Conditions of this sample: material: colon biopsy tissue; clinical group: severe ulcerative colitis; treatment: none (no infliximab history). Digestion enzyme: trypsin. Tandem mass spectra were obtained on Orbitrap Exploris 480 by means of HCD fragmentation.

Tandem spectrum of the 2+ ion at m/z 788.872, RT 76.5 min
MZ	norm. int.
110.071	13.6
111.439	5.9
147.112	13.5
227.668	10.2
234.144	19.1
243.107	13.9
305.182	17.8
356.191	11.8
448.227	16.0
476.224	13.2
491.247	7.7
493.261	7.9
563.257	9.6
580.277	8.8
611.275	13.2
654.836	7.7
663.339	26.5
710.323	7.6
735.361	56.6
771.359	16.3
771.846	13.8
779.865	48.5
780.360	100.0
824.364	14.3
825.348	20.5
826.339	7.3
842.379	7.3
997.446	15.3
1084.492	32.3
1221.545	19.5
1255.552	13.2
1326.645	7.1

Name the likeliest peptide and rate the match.
QNLHSFDPFADASK
P(correct): 99%

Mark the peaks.
110.071 = immonium H, 147.112 = y1, 234.144 = y2, 243.107 = b2, 305.182 = y3, 356.191 = b3, 476.224 = b4-NH3, 491.247 = y5, 563.257 = b5-NH3, 580.277 = b5, 611.275 = y11^2+, 710.323 = b6-NH3, 735.361 = y7, 779.865 = precursor-H2O^2+, 780.360 = precursor-NH3^2+, 824.364 = b7-H2O, 825.348 = b7-NH3, 842.379 = b7, 997.446 = y9, 1084.492 = y10, 1221.545 = y11, 1255.552 = b11-NH3

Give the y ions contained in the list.
y1, y2, y3, y5, y7, y9, y10 and y11.

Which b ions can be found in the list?
b2, b3, b5 and b7.

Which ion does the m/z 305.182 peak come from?
The peak at m/z 305.182 is the ion y3, which here means the last 3 residues (ASK), charge 1+.